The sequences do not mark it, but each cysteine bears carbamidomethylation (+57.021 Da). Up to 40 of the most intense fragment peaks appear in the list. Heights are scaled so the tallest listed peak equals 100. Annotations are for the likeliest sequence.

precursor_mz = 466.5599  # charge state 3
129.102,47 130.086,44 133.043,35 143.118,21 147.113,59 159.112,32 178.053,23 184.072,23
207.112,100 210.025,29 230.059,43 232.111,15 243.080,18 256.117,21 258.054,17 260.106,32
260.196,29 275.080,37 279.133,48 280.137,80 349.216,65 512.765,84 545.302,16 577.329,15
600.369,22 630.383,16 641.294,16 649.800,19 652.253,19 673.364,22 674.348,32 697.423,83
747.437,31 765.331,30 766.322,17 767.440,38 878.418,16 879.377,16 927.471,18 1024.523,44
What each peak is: 129.102 -> y1-H2O; 130.086 -> y1-NH3; 133.043 -> imm. C(cam); 147.113 -> y1; 232.111 -> a2; 260.106 -> b2; 260.196 -> y2; 512.765 -> y8++; 630.383 -> y5; 641.294 -> y10-NH3++; 649.800 -> y10++; 652.253 -> int(PCHEQ); 765.331 -> int(PCHEQL); 767.440 -> y6; 927.471 -> y7; 1024.523 -> y8
Sequence: VCNPCHEQLIK, 0.99
Chemical formula: C58H96N18O18S2 | Mass error: -0.9 ppm | Share of listed intensity explained: 40% | Backbone bonds with an ion: 8 of 10

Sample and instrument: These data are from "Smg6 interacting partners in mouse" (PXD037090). Sampled organism(s): Mus musculus. Digestion: trypsin. Measured on LTQ Orbitrap Elite (HCD).